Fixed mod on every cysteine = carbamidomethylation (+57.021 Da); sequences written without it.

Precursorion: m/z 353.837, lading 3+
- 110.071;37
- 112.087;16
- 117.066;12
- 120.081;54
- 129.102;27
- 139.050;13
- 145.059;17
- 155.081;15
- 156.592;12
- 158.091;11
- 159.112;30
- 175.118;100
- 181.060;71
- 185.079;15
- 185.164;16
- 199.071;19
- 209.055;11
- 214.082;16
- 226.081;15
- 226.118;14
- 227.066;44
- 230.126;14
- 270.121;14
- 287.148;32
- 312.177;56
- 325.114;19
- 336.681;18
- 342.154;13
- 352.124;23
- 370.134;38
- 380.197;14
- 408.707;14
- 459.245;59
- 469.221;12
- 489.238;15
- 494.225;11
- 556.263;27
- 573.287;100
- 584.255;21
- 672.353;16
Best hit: QDGSVNFHR
Reliability: 0.99
Alternative assignments: none in contention
Modified residues: none; Elemental formula: C44H66N16O15; Calculated monoisotopic mass: 1058.4894 Da; Intensity explained: 65%; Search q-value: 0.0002
Annotated peaks:
110.071  imm. H
112.087  imm. R-NH3
117.066  internal-GS-CO
120.081  imm. F
145.059  internal-GS
156.592  y2^2
158.091  y1-NH3
175.118  y1
226.081  b2-H2O
227.066  b2-NH3
230.126  y3^2
287.148  y4^2
312.177  y2
336.681  y5^2
370.134  b4-H2O
380.197  y6^2
408.707  y7^2
459.245  y3
556.263  y4-NH3
573.287  y4
672.353  y5

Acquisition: The sample was taken from Salmo salar. Cleaved with trypsin. Fragmentation: HCD; instrument: Q Exactive.